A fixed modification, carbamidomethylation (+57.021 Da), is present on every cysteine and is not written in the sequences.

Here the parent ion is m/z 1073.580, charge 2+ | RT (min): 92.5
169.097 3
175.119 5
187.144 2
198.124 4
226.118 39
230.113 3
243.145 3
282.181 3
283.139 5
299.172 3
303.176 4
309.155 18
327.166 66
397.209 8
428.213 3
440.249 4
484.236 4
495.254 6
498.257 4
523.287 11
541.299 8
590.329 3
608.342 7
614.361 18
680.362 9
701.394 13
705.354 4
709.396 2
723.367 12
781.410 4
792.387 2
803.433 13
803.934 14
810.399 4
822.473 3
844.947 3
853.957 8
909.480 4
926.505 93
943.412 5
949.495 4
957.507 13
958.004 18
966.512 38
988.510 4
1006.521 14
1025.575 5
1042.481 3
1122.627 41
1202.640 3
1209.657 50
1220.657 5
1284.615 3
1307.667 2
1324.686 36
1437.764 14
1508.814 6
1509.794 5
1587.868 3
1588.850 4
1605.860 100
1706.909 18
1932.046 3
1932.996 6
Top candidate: LTPQTPALDSPVPQSPTLQR, 0.99
Elemental formula: C94H156N26O31
Theoretical neutral mass: 2145.1430 Da
Share of listed intensity explained: 88%
Bond coverage: 14 of 19
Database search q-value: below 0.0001
Protein match: Enterochelin esterase N-terminal domain-containing protein (PA2452, Q9I130)
Location: 115-134
Order not fixed by the main ion series: L1-T2, P3-Q4, P13-Q14, P16-L18
Peaks accounted for:
169.097 PA internal
175.119 y1
187.144 a2
198.124 PQ-CO internal
226.118 PQ internal
230.113 QT internal
282.181 PAL internal
303.176 y2
309.155 TPQ-H2O internal
327.166 TPQ internal
397.209 PALD internal
428.213 TPQT internal
440.249 b4
495.254 PQTPA internal
523.287 b5-H2O
541.299 b5
608.342 PQTPAL internal
614.361 y5
701.394 y6
803.433 y15²⁺
803.934 y15²⁺ isotope
822.473 b8
844.947 y16-H2O²⁺
853.957 y16²⁺
909.480 y8-NH3
926.505 y8
957.507 y18-H2O²⁺
958.004 y18-NH3²⁺
966.512 y18²⁺
1006.521 b10-H2O
1025.575 y9
1122.627 y10
1202.640 b12-H2O
1209.657 y11
1220.657 b12
1307.667 y12-NH3
1324.686 y12
1437.764 y13
1508.814 y14
1605.860 y15
1706.909 y16

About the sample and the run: The sample under study is from Pseudomonas aeruginosa PAO1. Sample conditions: strain: PAO1; material: cell lysate; medium: iron-starvation medium. Enzyme used for proteolysis: trypsin. Measured on Q Exactive.